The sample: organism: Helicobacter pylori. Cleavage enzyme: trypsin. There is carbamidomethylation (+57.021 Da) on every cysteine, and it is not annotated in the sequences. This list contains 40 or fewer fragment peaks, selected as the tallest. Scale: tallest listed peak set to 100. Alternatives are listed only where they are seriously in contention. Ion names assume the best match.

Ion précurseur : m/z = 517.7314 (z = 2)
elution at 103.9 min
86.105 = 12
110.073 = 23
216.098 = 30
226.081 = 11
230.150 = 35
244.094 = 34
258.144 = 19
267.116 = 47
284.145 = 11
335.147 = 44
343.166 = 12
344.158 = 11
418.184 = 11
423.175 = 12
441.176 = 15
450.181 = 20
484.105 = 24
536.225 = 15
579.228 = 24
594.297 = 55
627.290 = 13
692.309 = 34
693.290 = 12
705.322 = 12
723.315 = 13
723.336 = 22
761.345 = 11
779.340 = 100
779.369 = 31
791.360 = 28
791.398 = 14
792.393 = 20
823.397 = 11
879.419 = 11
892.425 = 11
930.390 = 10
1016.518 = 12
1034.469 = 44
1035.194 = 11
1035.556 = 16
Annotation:
ion	m/z
y2 +CR	335.147
y3 +N(deam)	450.181
y4 +E	579.228
y5 +L	692.309
y6 +V	791.360
b2 +NE	244.094
b3 +V	343.166
b2-H2O	226.081
a2	216.098
precursor	1034.469
First choice: NEVLEN(deam)CR - confident
Chemical formula: C40H67N13O17S
Error: -1.6 ppm
Intensity explained: 31%
Bonds covered: 5 of 7
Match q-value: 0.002
Protein: Aliphatic amidase (amiE, O25067)
Position in protein: 29-36
Species: Helicobacter pylori
Residues whose order the peaks leave open: N1-E2, C7-R8